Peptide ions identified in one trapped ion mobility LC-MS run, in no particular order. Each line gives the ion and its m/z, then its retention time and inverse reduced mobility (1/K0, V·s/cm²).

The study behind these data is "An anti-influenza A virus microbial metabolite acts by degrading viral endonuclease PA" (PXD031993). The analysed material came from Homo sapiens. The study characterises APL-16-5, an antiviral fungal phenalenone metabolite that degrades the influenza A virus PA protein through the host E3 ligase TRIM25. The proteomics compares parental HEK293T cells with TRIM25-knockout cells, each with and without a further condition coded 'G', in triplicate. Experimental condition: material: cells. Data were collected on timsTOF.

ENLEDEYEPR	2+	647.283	24.7	0.940
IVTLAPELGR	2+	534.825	45.6	0.871
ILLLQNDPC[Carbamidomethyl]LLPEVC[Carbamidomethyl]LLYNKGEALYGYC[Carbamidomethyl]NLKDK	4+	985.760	83.1	1.185
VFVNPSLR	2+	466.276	31.6	0.827
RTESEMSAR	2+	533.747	6.6	0.852
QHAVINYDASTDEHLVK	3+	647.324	25.8	0.940
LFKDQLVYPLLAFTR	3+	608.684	80.3	0.864
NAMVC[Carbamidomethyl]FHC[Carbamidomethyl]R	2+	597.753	17.3	0.915
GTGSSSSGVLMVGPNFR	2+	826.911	49.1	1.067
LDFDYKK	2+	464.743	20.3	0.805
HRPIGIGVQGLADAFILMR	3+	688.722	76.3	0.900
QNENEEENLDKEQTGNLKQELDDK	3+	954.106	25.8	1.021
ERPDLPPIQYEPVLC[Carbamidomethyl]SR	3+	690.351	54.6	0.863
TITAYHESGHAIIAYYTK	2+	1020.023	34.0	1.234
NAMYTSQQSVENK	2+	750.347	12.1	1.012
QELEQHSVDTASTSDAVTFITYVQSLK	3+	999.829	78.6	1.241
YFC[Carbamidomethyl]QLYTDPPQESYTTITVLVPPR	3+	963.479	78.2	1.157
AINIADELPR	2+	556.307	47.9	0.883
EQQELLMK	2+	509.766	23.5	0.893
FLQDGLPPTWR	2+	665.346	56.7	0.956
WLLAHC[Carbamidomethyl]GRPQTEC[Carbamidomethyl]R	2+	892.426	19.9	1.120
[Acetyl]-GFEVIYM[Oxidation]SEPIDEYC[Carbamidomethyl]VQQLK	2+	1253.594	75.8	1.345
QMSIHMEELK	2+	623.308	30.3	0.967
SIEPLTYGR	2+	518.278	31.1	0.849
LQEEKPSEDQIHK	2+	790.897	7.6	1.059
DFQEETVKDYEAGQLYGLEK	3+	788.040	53.9	1.015
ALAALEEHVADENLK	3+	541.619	38.0	0.838
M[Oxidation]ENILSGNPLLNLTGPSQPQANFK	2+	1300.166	77.8	1.340
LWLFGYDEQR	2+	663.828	69.3	0.980
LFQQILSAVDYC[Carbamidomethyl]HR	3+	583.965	64.0	0.879
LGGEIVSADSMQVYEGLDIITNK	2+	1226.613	78.7	1.297
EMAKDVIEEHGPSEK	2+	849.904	15.1	1.089
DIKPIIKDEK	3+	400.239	13.9	0.785
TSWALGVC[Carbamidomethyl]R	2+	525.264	38.2	0.868
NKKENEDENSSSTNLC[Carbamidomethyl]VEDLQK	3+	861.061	20.2	0.977
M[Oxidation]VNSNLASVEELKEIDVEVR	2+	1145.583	58.5	1.269
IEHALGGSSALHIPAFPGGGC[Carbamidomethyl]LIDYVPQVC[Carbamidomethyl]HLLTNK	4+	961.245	81.3	1.182
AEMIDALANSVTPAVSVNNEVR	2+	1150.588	66.7	1.292
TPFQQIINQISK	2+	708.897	69.8	1.005
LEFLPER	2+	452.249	42.7	0.820
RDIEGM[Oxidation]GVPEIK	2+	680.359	37.4	0.981
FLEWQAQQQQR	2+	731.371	36.2	0.989
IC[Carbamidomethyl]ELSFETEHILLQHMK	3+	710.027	59.7	0.957
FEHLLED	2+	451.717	32.2	0.811
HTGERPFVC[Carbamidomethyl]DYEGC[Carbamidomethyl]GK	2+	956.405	17.6	1.125
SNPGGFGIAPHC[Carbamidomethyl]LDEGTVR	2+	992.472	39.7	1.156
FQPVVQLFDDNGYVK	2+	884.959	66.6	1.102
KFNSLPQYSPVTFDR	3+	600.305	47.8	0.846
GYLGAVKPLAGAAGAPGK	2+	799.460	35.8	1.122
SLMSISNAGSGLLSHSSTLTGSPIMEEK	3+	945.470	66.5	1.062
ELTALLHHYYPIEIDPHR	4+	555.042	57.0	0.850